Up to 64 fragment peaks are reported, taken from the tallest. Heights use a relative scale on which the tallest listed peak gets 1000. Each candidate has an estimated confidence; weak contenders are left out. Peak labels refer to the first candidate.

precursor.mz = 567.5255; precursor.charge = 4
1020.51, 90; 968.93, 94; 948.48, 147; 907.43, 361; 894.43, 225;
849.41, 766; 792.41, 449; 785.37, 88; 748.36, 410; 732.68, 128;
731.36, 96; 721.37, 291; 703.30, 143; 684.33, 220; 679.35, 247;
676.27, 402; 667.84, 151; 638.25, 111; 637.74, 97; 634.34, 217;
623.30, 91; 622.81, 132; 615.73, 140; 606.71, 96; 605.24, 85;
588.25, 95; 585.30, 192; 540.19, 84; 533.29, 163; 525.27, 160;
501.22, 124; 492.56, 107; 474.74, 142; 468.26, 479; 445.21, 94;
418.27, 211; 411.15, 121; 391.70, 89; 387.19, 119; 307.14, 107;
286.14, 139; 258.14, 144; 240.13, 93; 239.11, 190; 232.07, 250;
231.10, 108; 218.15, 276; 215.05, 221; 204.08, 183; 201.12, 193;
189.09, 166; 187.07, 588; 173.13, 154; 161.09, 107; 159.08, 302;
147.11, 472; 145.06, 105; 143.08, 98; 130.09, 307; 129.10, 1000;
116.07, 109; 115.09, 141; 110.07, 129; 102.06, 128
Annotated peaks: 147.11 y1 +K, 218.15 y2 +A, 418.27 y4 +SL, 533.29 y5 +D, 634.34 y6 +T, 721.37 y7 +S, 792.41 y8 +A, 907.43 y9 +N[Deamidated], 1020.51 y10 +I, 667.84 y13(2+) +GEK, 679.35 y19(3+), 732.68 y20(3+) +C[Carbamidomethyl], 232.07 b2 +AC[Carbamidomethyl], 676.27 b6, 492.56 b13(3+), 968.93 b18(2+), 129.10 y1-H2O, 130.09 y1-NH3, 201.12 y2-NH3, 258.14 y5-H2O(2+), 204.08 a2, 387.19 int(IN[Deamidated]AS), 102.06 imm. E
Rank 1: AC[Carbamidomethyl]SNKDEKGEKIN[Deamidated]ASTDSLAK
Match confidence: confident, 99%
Modifications: carbamidomethylation on C2 and deamidation on N13 | Molecular formula: C91H155N27O38S | Theoretical neutral mass: 2266.0747 Da | Error: -0.8 ppm | Organism: Homo sapiens

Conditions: Source species: Homo sapiens. Sample conditions: material: ejaculated spermatozoa. Digestion was done with trypsin. Fragmentation = HCD.